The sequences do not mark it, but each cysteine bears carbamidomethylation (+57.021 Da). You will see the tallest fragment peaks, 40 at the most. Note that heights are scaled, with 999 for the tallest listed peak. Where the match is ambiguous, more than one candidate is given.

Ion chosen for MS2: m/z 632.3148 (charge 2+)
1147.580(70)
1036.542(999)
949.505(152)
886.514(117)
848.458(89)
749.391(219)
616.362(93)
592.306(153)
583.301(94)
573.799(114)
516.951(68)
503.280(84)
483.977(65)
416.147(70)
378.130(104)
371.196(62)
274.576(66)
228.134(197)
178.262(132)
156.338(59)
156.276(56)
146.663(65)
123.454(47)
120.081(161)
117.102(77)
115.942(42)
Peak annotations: y4 503.280 | y5 +L 616.362 | y8 +AAQ 886.514 | b3 +DDF 378.130 | Imm-F 120.081
Matches: {"DDFAAQLEQVK": "high"}
Monoisotopic mass: 1262.6143 Da; Mass error: +0.6 ppm; Cleavages seen: 3 of 10; From protein: AT01533p (Tmem214, Q9VKM7); Organism: Drosophila melanogaster; Neutral mass: 1262.615 Da

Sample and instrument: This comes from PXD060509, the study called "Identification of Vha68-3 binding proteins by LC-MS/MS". Sample organism: Drosophila melanogaster. The study identifies proteins that bind Vha68-3 in Drosophila S2 cells. HA-tagged Vha68-3 was expressed and immunoprecipitated with anti-HA beads, and bound proteins were identified by label-free LC-MS/MS and compared with a control immunoprecipitation. Conditions of this sample: strain: S2 cell line; material: cells; extract: anti-HA immunoprecipitate, in-gel digest. Protease for the digest: trypsin. Acquisition instrument: Orbitrap Fusion Lumos. Where isotope peaks gave a fragment's charge, it was converted to its singly charged m/z.